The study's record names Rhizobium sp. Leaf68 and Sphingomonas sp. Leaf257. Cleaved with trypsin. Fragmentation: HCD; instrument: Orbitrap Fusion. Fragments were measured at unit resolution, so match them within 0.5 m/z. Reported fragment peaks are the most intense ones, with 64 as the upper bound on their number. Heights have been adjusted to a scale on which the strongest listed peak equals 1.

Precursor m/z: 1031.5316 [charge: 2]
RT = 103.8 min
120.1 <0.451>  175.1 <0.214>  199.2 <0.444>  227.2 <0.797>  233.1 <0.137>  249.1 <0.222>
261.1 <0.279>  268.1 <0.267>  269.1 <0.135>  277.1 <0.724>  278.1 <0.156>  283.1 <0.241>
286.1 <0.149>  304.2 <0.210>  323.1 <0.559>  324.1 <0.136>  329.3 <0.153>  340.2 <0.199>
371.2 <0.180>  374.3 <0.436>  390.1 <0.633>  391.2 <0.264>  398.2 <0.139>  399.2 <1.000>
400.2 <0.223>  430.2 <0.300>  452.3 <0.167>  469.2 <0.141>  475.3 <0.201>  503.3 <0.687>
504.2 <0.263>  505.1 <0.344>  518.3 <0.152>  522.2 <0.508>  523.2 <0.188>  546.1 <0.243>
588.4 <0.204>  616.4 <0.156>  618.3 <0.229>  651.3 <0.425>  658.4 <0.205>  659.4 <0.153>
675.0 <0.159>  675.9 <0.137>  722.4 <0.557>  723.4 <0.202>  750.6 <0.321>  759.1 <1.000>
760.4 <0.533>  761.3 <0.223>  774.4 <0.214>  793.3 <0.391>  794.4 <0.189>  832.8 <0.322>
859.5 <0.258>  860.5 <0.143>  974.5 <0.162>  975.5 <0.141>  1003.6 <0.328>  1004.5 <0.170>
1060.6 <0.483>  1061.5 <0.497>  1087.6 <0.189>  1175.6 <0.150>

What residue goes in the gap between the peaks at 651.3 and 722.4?
With a residue mass of 71.0, alanine (A) matches the gap of 71.1.

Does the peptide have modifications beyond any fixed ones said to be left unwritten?
No, there is none to report.

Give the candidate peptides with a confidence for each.
ILFELDGVDGPLAAEAFER 0.99

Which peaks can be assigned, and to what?
227.2 [b2]; 503.3 [b4]; 722.4 [y6]; 522.2 [y4]; 1060.6 [y10]; 120.1 [imm F]; 199.2 [a2]; 374.3 [b3]; 651.3 [y5]; 793.3 [y7]; 1003.6 [y9]; 859.5 [a8]; 175.1 [y1]; 304.2 [y2]; 588.4 [a5 or y11^2]; 723.4 [y6 M+1]; 475.3 [a4]; 794.4 [y7 M+1]; 523.2 [y4 M+1]; 1004.5 [y9 M+1]; 974.5 [a9]; 616.4 [b5]; 1175.6 [y11]